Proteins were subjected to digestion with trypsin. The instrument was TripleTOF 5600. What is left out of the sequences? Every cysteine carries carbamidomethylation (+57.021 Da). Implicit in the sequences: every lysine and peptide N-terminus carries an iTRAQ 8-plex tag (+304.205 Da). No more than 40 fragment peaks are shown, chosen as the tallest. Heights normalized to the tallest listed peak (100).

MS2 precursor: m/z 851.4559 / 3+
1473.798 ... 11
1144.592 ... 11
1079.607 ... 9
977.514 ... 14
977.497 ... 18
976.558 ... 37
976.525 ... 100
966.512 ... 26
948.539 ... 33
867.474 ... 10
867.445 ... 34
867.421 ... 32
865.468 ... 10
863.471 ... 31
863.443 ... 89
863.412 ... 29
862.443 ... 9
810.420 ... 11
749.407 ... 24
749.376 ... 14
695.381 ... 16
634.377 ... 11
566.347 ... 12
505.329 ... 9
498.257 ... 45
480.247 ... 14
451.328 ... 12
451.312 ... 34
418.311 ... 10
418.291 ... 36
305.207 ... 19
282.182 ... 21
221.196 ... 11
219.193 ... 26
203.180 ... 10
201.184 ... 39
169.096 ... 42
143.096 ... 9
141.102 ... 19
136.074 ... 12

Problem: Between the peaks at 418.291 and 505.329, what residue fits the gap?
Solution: A difference of 87.038 is observed; it matches serine (S), residue mass 87.032.

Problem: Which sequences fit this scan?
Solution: LSEDNIPALTDIVGDEDK 0.99

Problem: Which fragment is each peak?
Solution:
- b6+, 976.525
- b5+, 863.443
- PALTD internal, 498.257
- PA internal, 169.096
- b1+, 418.291
- y1+, 451.312
- y5+, 867.445
- a6+, 948.539
- y6+, 966.512
- b4+, 749.407
- IPA internal, 282.182
- PA-CO internal, 141.102
- y3+, 695.381
- y2+, 566.347
- b3+, 634.377
- b11+, 1473.798
- y4+, 810.420
- b2+, 505.329
- y7+, 1079.607